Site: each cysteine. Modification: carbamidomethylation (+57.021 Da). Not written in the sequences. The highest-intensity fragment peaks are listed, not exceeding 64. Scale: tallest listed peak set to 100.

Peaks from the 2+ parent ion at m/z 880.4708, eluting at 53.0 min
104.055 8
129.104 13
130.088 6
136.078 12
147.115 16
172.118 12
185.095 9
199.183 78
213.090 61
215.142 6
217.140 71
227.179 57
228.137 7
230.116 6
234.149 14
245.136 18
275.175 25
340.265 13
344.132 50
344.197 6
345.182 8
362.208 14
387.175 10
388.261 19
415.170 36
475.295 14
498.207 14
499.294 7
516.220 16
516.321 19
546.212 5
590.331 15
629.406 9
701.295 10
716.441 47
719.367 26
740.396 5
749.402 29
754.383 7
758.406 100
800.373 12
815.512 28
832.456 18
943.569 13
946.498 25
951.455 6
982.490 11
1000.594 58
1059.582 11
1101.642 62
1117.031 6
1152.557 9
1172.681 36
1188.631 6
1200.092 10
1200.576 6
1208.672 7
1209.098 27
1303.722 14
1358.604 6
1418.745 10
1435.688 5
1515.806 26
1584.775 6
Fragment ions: 147.115: y1 +K, 275.175: y3 +GA, 388.261: y4 +L, 516.321: y5 +Q, 629.406: y6 +I, 716.441: y7 +S, 815.512: y8 +V, 943.569: y9 +Q, 1000.594: y10 +G, 1101.642: y11 +T, 1172.681: y12 +A, 1303.722: y13 +M, 1418.745: y14 +D, 1515.806: y15 +P, 758.406: y15(2+), 245.136: b2 +MI, 129.104: y1-18, 130.088: y1-17, 499.294: y5-17, 749.402: y15-18(2+), 217.140: a2, 185.095: int(PD-28), 213.090: int(PD), 228.137: int(QV), 230.116: int(ATG), 344.132: int(PDM), 415.170: int(PDMA), 516.220: int(PDMAT), 104.055: imm M
ID: MIPDMATGQVSIQLGAK [0.99]
PTMs: none
Molecular formula: C75H130N20O24S2
Precursor error: +14.9 ppm
Backbone bonds with an ion: 14 of 16
Source protein: 3-oxoacyl-[acyl-carrier-protein] synthase 2 (fabF, A0A1D2KUI8)
Residues: 137-153
Taxon: Brochothrix thermosphacta
Observed mass: 1758.927 Da

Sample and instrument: Recorded for this sample: material: bacterial cells; medium: meat simulation medium; time: exponential growth phase. Proteolytic enzyme: trypsin. Instrument and fragmentation method: Q Exactive HF-X, HCD.